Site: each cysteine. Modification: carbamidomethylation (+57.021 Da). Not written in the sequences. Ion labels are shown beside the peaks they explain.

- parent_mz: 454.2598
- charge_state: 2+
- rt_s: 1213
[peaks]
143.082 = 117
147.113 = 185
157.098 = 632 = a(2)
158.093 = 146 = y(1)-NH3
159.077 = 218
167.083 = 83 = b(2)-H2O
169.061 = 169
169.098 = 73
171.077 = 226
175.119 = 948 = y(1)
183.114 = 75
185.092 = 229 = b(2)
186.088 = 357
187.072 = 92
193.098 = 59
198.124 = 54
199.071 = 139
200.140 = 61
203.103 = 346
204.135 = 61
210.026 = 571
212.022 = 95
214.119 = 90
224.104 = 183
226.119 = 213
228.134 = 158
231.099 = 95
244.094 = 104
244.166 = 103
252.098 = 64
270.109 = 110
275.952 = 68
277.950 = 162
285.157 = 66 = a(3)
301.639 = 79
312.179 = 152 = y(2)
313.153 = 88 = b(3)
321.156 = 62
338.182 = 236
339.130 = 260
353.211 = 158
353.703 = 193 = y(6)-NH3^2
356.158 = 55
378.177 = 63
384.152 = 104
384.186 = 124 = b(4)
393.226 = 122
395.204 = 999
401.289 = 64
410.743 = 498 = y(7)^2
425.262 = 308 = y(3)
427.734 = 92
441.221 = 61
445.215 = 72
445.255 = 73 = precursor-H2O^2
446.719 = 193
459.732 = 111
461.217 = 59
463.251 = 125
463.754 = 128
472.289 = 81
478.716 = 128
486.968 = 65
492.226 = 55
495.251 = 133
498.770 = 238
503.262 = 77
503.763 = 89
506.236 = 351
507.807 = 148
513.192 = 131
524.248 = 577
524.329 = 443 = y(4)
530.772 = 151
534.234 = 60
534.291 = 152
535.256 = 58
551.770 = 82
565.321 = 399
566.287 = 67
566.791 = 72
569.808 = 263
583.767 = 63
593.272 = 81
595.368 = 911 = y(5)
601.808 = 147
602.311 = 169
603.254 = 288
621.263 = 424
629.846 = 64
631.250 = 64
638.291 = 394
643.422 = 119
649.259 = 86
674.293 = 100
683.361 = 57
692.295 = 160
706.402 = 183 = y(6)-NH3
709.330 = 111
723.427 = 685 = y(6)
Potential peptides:
  SPQAVIHR | very high, 99%
PTMs: none
Chemical formula: C39H66N14O11
Cleavages seen: 7 of 7

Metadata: Sample source (organism): Chlamydomonas reinhardtii. Proteins were proteolysed with trypsin. Recorded on Orbitrap Exploris 480.